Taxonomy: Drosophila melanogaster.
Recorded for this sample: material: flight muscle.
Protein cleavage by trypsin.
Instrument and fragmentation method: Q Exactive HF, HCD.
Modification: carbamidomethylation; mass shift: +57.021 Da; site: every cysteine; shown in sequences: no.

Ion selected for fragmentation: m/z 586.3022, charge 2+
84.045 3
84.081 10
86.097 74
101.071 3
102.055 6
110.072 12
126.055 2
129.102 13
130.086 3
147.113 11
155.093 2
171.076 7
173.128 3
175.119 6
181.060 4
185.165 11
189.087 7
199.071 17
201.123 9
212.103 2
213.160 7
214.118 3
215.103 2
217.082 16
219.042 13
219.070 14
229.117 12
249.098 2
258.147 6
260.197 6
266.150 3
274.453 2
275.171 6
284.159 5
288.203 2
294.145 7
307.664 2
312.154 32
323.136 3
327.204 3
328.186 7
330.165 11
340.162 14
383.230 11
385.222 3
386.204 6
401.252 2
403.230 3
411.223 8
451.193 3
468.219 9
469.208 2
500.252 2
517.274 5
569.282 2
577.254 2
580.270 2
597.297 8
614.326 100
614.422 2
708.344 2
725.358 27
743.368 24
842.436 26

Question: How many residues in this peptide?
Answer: The peptide is 10 residues long.

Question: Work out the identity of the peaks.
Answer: imm E-H2O = 84.045; imm K-NH3 = 84.081; imm L/I = 86.097; imm Q = 101.071; a1 = 102.055; y1-H2O = 129.102; y1-NH3 = 130.086; y1 = 147.113; internal SI-CO = 173.128; internal IV-CO = 185.165; a2 = 189.087; b2-H2O = 199.071; internal SI = 201.123; internal PN = 212.103; internal IV = 213.160; b2 = 217.082; internal VE = 229.117; y2-NH3 = 258.147; y2 = 275.171; y5 2+ = 307.664; b3-H2O = 312.154; b3 = 330.165; internal PNQ = 340.162; y3-H2O = 385.222; y3-NH3 = 386.204; y3 = 403.230; b4-H2O = 411.223; internal PNQQ = 468.219; y4 = 517.274; y5-NH3 = 597.297; y5 = 614.326; y6-H2O = 725.358; y6 = 743.368; y7 = 842.436

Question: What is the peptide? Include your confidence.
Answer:
* ESIVEPNQQK	0.99

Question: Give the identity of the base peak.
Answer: The ion y5 accounts for m/z 614.326: the last 5 residues (PNQQK), charge 1+.

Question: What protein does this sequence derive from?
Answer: NADH dehydrogenase [ubiquinone] 1 beta subcomplex subunit 10 (ND-PDSW, Q9VQR2), residues 28 to 37 (not unique: other genes encoding it, 1).